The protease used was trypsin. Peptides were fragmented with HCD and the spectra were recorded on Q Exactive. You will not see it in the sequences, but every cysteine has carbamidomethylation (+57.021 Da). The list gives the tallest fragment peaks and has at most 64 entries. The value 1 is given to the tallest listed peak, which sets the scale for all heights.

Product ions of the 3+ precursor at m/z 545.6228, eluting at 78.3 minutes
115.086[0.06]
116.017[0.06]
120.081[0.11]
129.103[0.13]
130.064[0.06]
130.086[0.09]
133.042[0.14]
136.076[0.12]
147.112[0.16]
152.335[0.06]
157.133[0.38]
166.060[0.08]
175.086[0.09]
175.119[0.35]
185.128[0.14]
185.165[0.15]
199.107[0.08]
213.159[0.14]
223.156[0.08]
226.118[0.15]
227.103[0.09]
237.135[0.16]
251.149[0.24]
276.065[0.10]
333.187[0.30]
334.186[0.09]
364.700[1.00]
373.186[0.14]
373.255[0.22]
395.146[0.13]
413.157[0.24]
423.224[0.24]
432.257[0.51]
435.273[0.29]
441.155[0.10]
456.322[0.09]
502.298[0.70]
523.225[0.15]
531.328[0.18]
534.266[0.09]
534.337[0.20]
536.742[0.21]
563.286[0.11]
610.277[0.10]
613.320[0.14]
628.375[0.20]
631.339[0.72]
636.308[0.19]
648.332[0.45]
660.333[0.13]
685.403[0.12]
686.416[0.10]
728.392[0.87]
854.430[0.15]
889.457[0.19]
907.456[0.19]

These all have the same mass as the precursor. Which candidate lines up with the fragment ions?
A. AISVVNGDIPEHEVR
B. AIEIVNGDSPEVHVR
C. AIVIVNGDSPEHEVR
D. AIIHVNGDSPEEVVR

D (AIIHVNGDSPEEVVR). How many b and y ions match? 2 for A, 2 for B, 2 for C and 10 for D.

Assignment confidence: confident, 99%
What each peak is:
364.700,y6(2+)
728.392,y6
631.339,y5
502.298,y4
157.133,a2
175.119,y1
435.273,b4
251.149,int. IH
373.255,y3
534.337,b5
907.456,b9
889.457,b9-H2O
237.135,int. HV
185.128,b2
227.103,int. PE
199.107,int. PE-CO
223.156,int. IH-CO